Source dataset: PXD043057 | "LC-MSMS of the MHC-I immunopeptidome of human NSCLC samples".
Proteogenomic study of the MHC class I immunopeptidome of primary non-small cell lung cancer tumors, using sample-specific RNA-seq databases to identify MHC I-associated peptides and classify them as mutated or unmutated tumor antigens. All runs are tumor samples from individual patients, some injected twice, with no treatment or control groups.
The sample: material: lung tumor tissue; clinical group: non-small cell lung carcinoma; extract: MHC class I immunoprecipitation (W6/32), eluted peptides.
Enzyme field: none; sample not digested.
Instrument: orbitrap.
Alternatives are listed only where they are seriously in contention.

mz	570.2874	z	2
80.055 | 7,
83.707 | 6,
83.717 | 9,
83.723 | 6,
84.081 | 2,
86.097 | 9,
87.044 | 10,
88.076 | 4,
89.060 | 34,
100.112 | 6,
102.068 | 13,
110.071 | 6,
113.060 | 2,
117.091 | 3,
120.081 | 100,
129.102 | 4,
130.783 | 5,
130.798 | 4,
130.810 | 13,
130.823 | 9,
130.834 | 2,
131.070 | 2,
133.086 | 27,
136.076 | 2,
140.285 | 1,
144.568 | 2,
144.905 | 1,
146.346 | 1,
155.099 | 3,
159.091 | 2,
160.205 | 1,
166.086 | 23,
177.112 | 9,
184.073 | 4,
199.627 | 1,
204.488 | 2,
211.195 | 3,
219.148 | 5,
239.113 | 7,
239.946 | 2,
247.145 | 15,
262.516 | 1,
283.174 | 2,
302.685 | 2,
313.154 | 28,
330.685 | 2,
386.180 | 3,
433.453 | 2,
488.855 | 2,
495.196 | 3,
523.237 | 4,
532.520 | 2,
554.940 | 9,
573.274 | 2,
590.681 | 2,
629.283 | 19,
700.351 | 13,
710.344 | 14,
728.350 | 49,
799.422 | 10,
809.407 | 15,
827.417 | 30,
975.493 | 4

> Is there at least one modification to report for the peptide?
Nope.

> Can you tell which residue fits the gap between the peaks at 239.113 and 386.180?
The observed gap, 147.067, agrees with the residue mass of phenylalanine (F), 147.068.

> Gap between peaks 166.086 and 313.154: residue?
The difference is 147.068, which corresponds to phenylalanine (F), residue mass 147.068.

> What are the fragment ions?
y1 166.09 | y2 313.15 | b2 239.11 | b3 386.18 | b5 629.28 | b6 728.35 | b7 827.42 | b6-H2O 710.34 | b7-H2O 809.41 | a6 700.35 | a7 799.42 | int. VF-CO 219.15 | int. VF 247.15 | Imm-H 110.07 | Imm-F 120.08 | Imm-W 159.09

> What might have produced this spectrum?
  HTFWGVVFF [99%]

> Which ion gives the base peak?
The signal at m/z 120.081 is annotated Imm-F: the immonium ion of phenylalanine.

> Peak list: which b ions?
b2, b3, b5, b6 and b7.

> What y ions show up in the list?
y1 and y2.